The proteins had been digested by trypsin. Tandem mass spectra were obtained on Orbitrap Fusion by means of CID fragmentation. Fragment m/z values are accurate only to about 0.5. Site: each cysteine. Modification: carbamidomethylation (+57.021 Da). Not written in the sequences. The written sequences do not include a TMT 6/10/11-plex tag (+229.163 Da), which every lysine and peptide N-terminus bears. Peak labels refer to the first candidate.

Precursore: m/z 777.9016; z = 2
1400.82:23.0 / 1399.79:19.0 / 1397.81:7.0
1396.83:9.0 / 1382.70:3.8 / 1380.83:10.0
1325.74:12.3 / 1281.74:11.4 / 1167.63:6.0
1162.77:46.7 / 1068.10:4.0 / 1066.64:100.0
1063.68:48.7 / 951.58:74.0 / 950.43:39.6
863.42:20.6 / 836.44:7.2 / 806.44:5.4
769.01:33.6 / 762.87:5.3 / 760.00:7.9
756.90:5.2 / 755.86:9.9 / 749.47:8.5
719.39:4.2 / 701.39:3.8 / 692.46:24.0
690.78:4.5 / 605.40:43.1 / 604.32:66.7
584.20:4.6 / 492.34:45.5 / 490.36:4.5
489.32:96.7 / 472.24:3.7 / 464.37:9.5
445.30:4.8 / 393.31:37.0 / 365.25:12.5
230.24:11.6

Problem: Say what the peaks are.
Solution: 365.25 = a1 | 393.31 = b1 | 464.37 = a2 | 472.24 = y4-NH3 | 489.32 = y4 | 490.36 = y4 iso1 | 492.34 = b2 | 604.32 = y5 | 692.46 = b4 | 701.39 = y6-H2O | 719.39 = y6 | 749.47 = b5 | 769.01 = parent-H2O 2+ | 806.44 = y7 | 836.44 = b6 | 863.42 = y8 | 950.43 = y9 | 951.58 = b7 | 1063.68 = y10 | 1066.64 = b8 | 1162.77 = y11 | 1167.63 = b9 | 1281.74 = b10 | 1380.83 = b11

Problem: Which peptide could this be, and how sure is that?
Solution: YVLSGSDDTNVR (high, 99%)